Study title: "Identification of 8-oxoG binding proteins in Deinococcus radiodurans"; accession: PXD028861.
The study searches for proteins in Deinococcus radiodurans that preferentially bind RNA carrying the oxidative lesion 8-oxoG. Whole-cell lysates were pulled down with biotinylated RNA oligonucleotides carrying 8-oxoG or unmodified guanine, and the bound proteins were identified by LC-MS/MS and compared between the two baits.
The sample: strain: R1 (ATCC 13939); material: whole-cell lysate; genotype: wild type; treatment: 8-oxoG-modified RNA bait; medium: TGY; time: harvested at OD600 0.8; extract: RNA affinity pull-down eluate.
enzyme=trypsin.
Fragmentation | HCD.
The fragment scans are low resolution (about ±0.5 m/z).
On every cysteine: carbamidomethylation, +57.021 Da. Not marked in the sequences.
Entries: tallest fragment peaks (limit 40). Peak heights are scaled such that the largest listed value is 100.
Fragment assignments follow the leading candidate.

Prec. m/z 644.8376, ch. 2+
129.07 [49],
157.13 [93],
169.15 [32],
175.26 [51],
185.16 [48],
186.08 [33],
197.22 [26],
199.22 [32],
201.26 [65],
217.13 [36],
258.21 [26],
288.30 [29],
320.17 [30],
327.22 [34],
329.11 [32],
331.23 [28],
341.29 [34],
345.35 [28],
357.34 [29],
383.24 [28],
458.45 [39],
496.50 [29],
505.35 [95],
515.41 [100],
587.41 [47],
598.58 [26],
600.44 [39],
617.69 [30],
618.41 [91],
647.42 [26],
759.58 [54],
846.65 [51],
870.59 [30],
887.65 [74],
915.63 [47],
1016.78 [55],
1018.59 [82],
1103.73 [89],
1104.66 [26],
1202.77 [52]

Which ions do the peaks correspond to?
{"175.26": "y(1) +R", "288.30": "y(2) +L", "458.45": "y(4) +AV", "515.41": "y(5) +G", "759.58": "y(7) +LM", "887.65": "y(8) +Q", "1016.78": "y(9) +E", "1103.73": "y(10) +S", "157.13": "y(1)-H2O", "169.15": "b(2)-NH3", "1104.66": "y(10) isotope"}

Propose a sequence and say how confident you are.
{"GQSEQLMGAVLR": "very high, 99%"}

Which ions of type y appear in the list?
y1, y2, y4, y5, y7, y8, y9 and y10.